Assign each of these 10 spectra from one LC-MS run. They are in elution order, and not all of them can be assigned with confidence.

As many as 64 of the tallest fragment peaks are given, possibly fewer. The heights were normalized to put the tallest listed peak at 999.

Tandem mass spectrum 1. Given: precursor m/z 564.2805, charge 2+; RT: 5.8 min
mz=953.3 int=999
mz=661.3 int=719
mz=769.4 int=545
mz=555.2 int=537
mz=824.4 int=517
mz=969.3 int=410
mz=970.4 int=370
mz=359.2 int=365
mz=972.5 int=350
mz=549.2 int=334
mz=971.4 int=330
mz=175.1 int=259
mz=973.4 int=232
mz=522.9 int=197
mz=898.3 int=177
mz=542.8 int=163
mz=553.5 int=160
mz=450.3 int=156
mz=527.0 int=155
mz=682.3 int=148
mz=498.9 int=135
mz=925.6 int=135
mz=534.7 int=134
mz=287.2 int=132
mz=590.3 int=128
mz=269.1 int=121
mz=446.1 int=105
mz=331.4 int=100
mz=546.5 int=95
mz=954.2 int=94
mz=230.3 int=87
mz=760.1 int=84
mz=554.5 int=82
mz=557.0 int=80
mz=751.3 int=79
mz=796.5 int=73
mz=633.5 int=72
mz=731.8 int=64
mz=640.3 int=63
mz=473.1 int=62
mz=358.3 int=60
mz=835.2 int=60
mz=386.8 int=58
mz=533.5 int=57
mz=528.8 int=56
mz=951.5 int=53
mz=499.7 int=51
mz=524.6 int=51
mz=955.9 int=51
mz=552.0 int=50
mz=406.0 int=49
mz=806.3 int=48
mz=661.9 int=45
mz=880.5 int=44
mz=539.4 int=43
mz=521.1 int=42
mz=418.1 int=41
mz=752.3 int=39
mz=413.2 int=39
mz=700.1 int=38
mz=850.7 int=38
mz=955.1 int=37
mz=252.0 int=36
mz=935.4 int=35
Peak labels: y1 (175.1), y2-NH3 (287.2), b1 (359.2), a2 (418.1), b2 (446.1), y4-NH3 (521.1), precursor-H2O(2+) (555.2), b4 (590.3), b5 (661.3), y6 (682.3), y7-H2O (751.3), y7 (769.4), a6 (796.5), b6-H2O (806.3), b6 (824.4), b7-H2O (935.4), b7 (953.3), b7 iso1 (954.2)
Suggested sequence: [TMT6plex]-ESGSAYER [0.99]
Matched intensity: 48%
Source protein: Superkiller complex protein 3 (Skic3, F8VPK0)
Protein positions: 1069-1076
Precursor neutral mass: 1126.546 Da

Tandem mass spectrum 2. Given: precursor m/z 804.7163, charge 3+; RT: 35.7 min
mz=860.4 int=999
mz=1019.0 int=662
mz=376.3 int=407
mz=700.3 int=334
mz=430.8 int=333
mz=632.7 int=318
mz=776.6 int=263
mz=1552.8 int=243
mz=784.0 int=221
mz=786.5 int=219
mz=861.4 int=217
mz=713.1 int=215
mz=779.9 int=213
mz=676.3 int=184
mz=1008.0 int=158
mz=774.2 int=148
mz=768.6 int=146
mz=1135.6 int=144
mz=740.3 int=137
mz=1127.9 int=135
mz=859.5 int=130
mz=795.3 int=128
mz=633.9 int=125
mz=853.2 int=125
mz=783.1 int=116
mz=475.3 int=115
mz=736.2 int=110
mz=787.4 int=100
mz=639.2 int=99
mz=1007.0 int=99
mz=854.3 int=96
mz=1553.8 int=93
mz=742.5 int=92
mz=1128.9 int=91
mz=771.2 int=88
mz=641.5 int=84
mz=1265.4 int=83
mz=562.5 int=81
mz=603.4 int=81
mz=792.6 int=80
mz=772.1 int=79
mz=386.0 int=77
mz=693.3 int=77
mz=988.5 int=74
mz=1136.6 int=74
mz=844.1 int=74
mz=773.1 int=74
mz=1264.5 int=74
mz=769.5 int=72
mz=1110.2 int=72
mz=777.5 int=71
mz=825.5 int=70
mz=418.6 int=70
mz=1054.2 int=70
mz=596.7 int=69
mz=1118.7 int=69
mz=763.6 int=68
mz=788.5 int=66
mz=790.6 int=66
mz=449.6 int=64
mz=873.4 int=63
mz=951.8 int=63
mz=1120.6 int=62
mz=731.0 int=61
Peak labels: y1 (376.3), y5(2+) or b5(2+) (430.8), y2 (475.3), y3 (603.4), b8(2+) (632.7), y8(2+) (639.2), b4 (700.3), b9(2+) (713.1), y4 (763.6), b11(2+) (825.5), b5 or y5 (860.4), y6 (988.5), b14(2+) (1019.0), b7 (1135.6), b7 iso1 (1136.6), b8 (1264.5), y10 or b10 (1552.8)
Suggested sequence: [TMT6plex]-C[Carbamidomethyl]PNVC[Carbamidomethyl]FQEC[Carbamidomethyl]QPC[Carbamidomethyl]QVK[TMT6plex] [0.99]
Matched intensity: 46%
Source protein: NFX1-type zinc finger-containing protein 1 (Znfx1, Q8R151)
Protein positions: 1326-1340
Precursor neutral mass: 2411.127 Da

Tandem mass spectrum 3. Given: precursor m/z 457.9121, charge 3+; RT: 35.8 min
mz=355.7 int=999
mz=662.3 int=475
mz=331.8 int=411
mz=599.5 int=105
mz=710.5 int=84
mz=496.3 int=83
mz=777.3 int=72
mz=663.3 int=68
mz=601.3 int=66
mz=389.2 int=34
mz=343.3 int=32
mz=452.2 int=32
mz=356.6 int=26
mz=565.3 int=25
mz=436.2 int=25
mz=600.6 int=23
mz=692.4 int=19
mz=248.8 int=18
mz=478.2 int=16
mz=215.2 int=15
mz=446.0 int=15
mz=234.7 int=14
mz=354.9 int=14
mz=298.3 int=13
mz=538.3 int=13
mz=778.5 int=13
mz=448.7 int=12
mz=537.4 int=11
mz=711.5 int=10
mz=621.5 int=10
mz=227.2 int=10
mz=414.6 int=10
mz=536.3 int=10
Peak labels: y5(2+) (331.8), b5(2+) (355.7), precursor-H2O(3+) (452.2), b9(2+) (599.5), y5 (662.3), y5 iso1 (663.3), b5 (710.5), b5 iso1 (711.5)
Suggested sequence: [TMT6plex]-AAQLPWEDGR [0.70]
Precursor neutral mass: 1370.714 Da

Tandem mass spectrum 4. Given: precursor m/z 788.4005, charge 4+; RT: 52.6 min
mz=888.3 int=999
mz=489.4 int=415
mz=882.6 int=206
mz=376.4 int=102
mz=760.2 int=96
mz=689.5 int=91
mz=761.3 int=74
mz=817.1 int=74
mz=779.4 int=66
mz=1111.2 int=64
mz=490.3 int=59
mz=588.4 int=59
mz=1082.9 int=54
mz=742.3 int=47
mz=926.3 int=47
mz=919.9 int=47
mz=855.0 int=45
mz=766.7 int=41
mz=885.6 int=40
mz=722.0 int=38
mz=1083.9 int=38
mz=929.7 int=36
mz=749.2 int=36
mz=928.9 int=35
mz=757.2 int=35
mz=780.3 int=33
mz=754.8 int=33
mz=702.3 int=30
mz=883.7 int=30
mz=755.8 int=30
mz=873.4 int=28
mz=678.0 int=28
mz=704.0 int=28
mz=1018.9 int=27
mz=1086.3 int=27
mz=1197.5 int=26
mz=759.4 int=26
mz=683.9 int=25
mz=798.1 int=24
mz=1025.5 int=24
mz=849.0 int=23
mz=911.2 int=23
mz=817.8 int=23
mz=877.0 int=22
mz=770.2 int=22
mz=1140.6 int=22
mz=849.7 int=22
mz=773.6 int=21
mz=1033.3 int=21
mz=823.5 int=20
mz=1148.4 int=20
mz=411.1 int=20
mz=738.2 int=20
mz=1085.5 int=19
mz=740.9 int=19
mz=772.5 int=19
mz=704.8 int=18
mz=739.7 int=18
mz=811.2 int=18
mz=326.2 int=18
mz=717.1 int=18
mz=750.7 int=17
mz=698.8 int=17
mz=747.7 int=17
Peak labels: y1 (376.4), y2 (489.4), y2 iso1 (490.3), y3 (588.4), b4 or y18(3+) (689.5), y4 (702.3), y5 (759.4), b5 (760.2), y6 (873.4)
Suggested sequence: [TMT6plex]-AC[Carbamidomethyl]VEAPGGNPIC[Carbamidomethyl]SLHDQGAGGNGNVLK[TMT6plex] [0.99]
Matched intensity: 24%
Source protein: Phosphoribosylformylglycinamidine synthase (Pfas, Q5SUR0)
Protein positions: 501-527
Precursor neutral mass: 3149.573 Da

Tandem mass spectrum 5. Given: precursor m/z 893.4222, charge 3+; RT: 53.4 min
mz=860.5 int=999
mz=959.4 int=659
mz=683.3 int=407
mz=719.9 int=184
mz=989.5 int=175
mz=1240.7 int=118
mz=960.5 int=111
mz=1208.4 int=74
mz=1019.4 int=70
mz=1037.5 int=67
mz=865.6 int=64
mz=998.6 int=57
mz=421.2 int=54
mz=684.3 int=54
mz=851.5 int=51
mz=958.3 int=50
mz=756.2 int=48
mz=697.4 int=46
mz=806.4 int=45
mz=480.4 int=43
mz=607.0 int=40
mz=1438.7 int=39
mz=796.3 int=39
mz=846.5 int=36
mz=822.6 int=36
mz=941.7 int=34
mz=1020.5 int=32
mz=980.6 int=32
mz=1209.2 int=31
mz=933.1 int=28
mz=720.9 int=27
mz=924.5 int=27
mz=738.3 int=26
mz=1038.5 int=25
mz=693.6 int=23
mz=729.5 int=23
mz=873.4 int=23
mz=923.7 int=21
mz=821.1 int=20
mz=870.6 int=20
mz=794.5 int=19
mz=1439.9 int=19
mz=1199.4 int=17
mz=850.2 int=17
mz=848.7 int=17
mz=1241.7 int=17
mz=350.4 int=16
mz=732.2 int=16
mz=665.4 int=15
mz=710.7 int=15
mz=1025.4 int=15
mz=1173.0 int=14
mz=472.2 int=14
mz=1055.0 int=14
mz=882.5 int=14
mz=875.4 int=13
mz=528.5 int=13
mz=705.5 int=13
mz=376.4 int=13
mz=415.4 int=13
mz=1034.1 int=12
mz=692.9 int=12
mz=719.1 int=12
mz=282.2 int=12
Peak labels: y6 (683.3), y6 iso1 (684.3), y14(2+) (719.9), y7 (796.3), b6 (846.5), y17-H2O(2+) (851.5), y17(2+) (860.5), b17-H2O(2+) (933.1), b7 (959.4), b7 iso1 (960.5), b18-H2O(2+) (989.5), b18(2+) (998.6), b10 (1240.7), b10 iso1 (1241.7), y14 (1438.7)
Suggested sequence: [TMT6plex]-ENGSDNLPPSPGSGDQTLPDHAPF [0.90]
Matched intensity: 69%
Source protein: Tumor protein D54 (Tpd52l2, Q9CYZ2)
Protein positions: 197-220
Precursor neutral mass: 2677.245 Da

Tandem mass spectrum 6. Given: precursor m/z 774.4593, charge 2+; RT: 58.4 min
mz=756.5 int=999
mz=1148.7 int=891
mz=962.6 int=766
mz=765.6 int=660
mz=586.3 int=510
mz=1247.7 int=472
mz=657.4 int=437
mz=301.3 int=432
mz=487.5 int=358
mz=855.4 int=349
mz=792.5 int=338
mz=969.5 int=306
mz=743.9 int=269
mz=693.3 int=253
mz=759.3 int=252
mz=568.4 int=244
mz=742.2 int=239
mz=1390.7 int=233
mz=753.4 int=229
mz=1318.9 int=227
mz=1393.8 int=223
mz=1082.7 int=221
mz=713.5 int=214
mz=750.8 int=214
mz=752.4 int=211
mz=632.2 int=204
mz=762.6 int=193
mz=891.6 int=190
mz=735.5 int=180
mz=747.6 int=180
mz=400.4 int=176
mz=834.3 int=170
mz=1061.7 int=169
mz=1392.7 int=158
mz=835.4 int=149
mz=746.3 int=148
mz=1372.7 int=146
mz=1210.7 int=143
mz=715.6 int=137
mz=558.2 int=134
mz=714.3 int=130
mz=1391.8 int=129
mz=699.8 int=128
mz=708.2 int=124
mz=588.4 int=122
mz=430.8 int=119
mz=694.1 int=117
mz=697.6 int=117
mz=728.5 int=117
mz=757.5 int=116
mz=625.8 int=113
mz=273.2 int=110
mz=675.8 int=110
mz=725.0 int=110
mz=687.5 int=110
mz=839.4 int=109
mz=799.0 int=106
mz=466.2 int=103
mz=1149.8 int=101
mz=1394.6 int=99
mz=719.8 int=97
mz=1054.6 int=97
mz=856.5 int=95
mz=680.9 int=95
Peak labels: a1 (273.2), b1 (301.3), b2 (400.4), y3 (466.2), b3 (487.5), b4-H2O (568.4), b4 (586.3), b5 (657.4), y5 (693.3), y5 iso1 (694.1), b6 (756.5), b6 iso1 (757.5), precursor-H2O(2+) (765.6), y6 (792.5), b7 (855.4), b7 iso1 (856.5), y7 (891.6), y8 (962.6), b8 (969.5), y9 (1061.7), b9 (1082.7), y10 (1148.7), y10 iso1 (1149.8), b10 (1210.7), y11 (1247.7)
Suggested sequence: [TMT6plex]-AVSVAVVNLQYR [0.99]
Matched intensity: 58%
Source protein: Protoporphyrinogen oxidase (Ppox, P51175)
Protein positions: 311-322
Precursor neutral mass: 1546.904 Da

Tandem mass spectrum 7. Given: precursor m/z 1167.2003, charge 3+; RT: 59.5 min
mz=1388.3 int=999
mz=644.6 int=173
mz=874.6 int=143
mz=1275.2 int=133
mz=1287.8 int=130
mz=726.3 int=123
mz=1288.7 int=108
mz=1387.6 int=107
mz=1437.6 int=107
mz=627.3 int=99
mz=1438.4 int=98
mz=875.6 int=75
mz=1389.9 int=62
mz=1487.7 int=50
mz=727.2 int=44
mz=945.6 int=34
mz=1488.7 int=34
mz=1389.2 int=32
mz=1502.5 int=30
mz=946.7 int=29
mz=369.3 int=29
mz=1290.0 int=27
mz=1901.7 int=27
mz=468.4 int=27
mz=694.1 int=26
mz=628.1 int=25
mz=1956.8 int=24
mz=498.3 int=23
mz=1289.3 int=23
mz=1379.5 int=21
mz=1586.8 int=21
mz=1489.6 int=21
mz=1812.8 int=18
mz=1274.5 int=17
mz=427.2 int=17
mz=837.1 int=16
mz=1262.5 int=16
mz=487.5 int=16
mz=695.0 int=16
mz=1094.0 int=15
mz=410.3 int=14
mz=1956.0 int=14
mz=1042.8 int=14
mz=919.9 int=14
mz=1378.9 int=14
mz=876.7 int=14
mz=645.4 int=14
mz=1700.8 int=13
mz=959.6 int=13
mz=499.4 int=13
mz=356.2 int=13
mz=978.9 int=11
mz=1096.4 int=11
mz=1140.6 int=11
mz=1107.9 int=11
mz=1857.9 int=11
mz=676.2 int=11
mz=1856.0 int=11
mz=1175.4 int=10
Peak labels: b3 (356.2), b4 (427.2), b5 (498.3), b6 (627.3), b6 iso1 (628.1), y10(2+) (644.6), y11(2+) (694.1), b7 (726.3), b7 iso1 (727.2), y5 (874.6), y5 iso1 (875.6), y6 (945.6), y10 (1287.8), y10 iso1 (1288.7), y24(2+) (1387.6), y25(2+) (1437.6)
Suggested sequence: [Acetyl]-SEPAAEVPEPMEDC[Carbamidomethyl]GQDASAVPSSAAPLC[Carbamidomethyl]QK[TMT6plex] [0.90]
Matched intensity: 38%
Source protein: tRNA (uracil-5-)-methyltransferase homolog A (Trmt2a, Q8BNV1)
Protein positions: 2-32
Precursor neutral mass: 3498.579 Da

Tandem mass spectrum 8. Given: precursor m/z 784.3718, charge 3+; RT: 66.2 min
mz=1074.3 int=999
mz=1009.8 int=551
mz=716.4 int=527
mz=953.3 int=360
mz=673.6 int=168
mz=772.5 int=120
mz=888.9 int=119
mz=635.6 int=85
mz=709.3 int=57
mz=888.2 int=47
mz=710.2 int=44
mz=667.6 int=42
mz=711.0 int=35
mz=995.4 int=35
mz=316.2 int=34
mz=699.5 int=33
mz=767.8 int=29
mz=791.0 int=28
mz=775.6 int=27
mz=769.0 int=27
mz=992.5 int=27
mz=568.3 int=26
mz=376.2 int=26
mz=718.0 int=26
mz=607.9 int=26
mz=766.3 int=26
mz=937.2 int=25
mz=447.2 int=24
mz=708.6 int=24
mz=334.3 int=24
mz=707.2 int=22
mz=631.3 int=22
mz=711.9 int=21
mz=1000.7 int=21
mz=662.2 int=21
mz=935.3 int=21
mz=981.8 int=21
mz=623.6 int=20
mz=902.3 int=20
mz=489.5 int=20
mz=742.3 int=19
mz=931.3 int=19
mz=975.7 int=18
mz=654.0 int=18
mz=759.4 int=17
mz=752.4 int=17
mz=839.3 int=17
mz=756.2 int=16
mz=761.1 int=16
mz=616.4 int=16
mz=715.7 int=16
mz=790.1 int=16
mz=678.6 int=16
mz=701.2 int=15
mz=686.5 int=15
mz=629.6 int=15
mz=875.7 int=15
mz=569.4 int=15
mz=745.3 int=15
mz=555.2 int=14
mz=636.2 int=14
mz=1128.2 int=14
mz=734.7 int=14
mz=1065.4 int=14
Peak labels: y2-H2O (316.2), y3 (447.2), b10-H2O(2+) (635.6), y6 (772.5), y7 (935.3), b15(2+) (953.3), b16(2+) (1009.8), b17(2+) (1074.3)
Suggested sequence: [TMT6plex]-TGHC[Carbamidomethyl]TAC[Carbamidomethyl]LTGQYPVELEW [0.90]
Matched intensity: 52%
Source protein: Amidophosphoribosyltransferase (Ppat, Q8CIH9)
Protein positions: 500-517
Precursor neutral mass: 2350.094 Da

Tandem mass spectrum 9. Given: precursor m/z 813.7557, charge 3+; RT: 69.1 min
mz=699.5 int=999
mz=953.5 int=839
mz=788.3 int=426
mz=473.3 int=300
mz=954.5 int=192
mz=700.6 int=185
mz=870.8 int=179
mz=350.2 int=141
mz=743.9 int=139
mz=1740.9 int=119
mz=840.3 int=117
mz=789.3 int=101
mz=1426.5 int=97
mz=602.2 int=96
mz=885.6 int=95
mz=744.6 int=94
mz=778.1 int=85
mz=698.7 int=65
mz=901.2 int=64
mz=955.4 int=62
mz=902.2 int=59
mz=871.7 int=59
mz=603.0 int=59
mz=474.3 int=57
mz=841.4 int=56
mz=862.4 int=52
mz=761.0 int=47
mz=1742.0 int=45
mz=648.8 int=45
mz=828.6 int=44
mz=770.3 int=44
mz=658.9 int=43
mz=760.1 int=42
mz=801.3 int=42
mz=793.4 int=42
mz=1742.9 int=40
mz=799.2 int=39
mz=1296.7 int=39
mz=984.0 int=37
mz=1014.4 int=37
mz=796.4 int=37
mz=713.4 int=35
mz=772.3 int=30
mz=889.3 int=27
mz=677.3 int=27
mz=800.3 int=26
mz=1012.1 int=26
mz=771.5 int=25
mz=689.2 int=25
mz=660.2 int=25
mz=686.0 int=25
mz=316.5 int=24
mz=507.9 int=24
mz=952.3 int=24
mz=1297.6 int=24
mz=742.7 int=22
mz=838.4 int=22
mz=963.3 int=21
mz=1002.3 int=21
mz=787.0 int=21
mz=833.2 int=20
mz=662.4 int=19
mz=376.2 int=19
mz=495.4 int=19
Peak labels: y4(2+) (350.2), y1 (376.2), y2 (473.3), y2 iso1 (474.3), y7(2+) (507.9), y3 (602.2), b9(2+) (648.8), b4 (677.3), y4 (699.5), y4 iso1 (700.6), b10(2+) (713.4), y11(2+) (743.9), b11(2+) (778.1), y5 (828.6), b5 (840.3), b5 iso1 (841.4), b13(2+) (870.8), y6 (885.6), b6 (953.5), b6 iso1 (954.5), y14(2+) (963.3), b15(2+) (984.0), y7 (1014.4), b9 (1296.7), b9 iso1 (1297.6), b13 (1740.9), b13 iso1 (1742.0)
Suggested sequence: [TMT6plex]-GLNYYLPM[Oxidation]VEEGEPEPK[TMT6plex] [0.99]
Matched intensity: 68%
Source protein: Spectrin alpha chain, erythrocytic 1 (Spta1, P08032)
Protein positions: 2298-2314
Precursor neutral mass: 2438.245 Da

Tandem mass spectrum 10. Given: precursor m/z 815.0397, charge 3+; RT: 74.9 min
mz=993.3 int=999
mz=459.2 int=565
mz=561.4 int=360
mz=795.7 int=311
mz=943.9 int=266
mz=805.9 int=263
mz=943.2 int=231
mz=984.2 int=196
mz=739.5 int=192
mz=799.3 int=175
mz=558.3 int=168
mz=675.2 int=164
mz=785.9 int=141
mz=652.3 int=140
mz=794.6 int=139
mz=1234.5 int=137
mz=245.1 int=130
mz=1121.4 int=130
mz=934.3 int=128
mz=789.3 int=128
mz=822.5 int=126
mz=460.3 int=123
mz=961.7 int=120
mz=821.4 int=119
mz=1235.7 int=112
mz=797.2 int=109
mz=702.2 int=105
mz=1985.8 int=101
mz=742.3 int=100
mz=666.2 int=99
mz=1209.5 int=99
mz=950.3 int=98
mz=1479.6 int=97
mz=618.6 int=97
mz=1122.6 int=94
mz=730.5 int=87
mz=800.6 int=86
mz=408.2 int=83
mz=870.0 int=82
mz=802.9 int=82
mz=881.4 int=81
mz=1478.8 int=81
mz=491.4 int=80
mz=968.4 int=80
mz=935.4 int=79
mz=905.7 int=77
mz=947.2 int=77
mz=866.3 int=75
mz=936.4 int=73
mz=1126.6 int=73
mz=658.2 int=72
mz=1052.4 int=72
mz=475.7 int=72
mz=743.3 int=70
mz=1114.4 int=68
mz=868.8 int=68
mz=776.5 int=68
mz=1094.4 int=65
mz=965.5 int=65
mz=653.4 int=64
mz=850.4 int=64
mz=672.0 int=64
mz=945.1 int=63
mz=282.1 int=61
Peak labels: y4 (459.2), y4 iso1 (460.3), b6(2+) (475.7), y5 (558.3), b8(2+) (561.4), b10-H2O(2+) (666.2), b10(2+) (675.2), b5 or b12(2+) (821.4), b13-H2O(2+) (870.0), b14-H2O(2+) (934.3), b14(2+) (943.9), y8-H2O (947.2), b6 (950.3), y8 (965.5), b15(2+) (993.3), y9 (1094.4), b8 (1121.4), y10 (1209.5), b9 (1234.5), b9 iso1 (1235.7), b11 (1478.8)
Suggested sequence: [TMT6plex]-VTFDEENGLDEYDEVPM[Oxidation]PV [0.90]
Matched intensity: 46%
Source protein: Band 3 anion transport protein (Slc4a1, P04919)
Protein positions: 911-929
Precursor neutral mass: 2442.097 Da

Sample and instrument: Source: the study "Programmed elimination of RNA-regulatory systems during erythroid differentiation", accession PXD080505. Species listed for the study: Homo sapiens and Mus musculus. Experimental condition: material: sorted blood reticulocytes; method: TMT multiplexed, SPS-MS3 with FAIMS; fraction: BPRP fraction 04. Proteins were cut into peptides with trypsin. Precursors were fragmented using CID. Fragment m/z values are accurate only to about 0.5.